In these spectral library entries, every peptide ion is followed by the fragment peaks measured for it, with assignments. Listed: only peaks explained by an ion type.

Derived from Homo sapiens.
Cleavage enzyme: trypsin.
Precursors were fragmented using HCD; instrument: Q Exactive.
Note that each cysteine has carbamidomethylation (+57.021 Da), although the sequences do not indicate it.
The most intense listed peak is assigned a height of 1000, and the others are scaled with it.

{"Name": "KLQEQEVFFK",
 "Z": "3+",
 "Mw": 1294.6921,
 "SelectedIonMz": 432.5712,
 "peak_list": [[101.071, 131, "imm Q"], [102.055, 494, "imm E"], [120.081, 807, "imm F"], [129.102, 1000, "y1-H2O"], [130.086, 428, "y1-NH3"], [147.113, 895, "y1"], [201.123, 77, "int EV-CO"], [219.149, 89, "int VF-CO"], [224.176, 58, "b2-H2O"], [229.118, 78, "int EV"], [240.098, 107, "int QE-H2O"], [242.149, 57, "int LQ"], [242.186, 197, "b2"], [247.144, 108, "int VF"], [258.108, 139, "int QE"], [276.170, 86, "y2-H2O"], [294.181, 709, "y2"], [352.234, 120, "b3-H2O"], [353.217, 99, "b3-NH3"], [370.244, 200, "b3"], [441.249, 698, "y3"], [481.276, 87, "b4-H2O"], [499.286, 165, "b4"], [540.317, 337, "y4"], [610.319, 80, "b5-NH3"], [627.344, 110, "b5"], [651.348, 84, "y5-H2O"], [669.359, 222, "y5"], [739.361, 92, "b6-NH3"], [756.386, 141, "b6"], [780.389, 82, "y6-NH3"]]}
How sure: confident, 99%